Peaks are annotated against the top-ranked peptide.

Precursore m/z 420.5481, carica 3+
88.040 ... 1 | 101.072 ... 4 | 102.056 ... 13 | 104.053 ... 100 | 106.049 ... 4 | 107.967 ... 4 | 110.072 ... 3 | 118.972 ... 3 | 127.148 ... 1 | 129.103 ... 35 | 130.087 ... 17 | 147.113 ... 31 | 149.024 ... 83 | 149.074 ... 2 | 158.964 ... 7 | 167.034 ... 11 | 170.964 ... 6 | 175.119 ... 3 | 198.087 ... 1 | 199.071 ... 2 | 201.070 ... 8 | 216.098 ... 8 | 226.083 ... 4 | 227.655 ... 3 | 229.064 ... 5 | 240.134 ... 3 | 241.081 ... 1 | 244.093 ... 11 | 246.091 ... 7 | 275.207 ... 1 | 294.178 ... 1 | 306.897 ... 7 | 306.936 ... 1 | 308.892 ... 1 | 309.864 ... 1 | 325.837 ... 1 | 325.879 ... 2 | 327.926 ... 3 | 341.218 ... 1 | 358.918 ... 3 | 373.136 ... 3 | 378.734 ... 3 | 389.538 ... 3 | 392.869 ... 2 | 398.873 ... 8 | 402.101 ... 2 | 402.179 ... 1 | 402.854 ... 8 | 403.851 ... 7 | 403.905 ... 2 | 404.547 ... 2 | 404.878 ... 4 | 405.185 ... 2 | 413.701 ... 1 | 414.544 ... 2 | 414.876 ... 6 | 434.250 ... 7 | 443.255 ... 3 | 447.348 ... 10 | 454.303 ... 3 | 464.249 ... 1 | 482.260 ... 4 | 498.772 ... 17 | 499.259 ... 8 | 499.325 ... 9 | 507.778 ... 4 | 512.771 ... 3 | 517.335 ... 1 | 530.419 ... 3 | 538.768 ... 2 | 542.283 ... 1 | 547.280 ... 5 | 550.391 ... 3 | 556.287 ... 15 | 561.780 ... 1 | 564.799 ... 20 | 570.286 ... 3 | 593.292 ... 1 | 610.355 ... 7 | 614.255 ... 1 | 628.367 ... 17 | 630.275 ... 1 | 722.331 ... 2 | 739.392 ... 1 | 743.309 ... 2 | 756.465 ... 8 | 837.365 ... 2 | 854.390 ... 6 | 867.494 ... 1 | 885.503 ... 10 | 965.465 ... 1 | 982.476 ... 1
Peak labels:
147.113,y1+ +K
275.207,y2+ +K
517.335,y4+ +EL
628.367,y5+ +E[Dehydrated]
756.465,y6+ +K
378.734,y6++
885.503,y7+ +E
443.255,y7++
507.778,y8++ +E
564.799,y9++ +N
246.091,b2+ +MN
743.309,b6+
129.103,y1-H2O+
130.087,y1-NH3+
499.325,y4-H2O+
610.355,y5-H2O+
867.494,y7-H2O+
434.250,y7-H2O++
498.772,y8-H2O++
499.259,y8-NH3++
556.287,y9-NH3++
229.064,b2-NH3+
614.255,b5-H2O+
414.544,precursor-H2O+++
414.876,precursor-NH3+++
216.098,NE-CO internal
226.083,NE-H2O internal
240.134,KE[Dehydrated] internal
241.081,E[Dehydrated]E internal
244.093,NE internal
373.136,NEE internal
482.260,KE[Dehydrated]EL internal
102.056,immonium E
104.053,immonium M
Assignment: MNEEKE[Dehydrated]ELKK (75%); else MNEEKEE[Dehydrated]LKK (10%)
Source protein: TNFAIP3-interacting protein 1 (TNIP1, Q15025)
Protein positions: 483-492

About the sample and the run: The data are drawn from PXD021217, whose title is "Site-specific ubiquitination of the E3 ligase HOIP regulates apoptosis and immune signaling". The sample comes from Homo sapiens. Recorded for this sample: strain: HEK293T; material: cells; extract: GST-linear TUBE pulldown, in-gel tryptic digest. Cleaved with trypsin. Instrument: Q Exactive (fragmentation by HCD).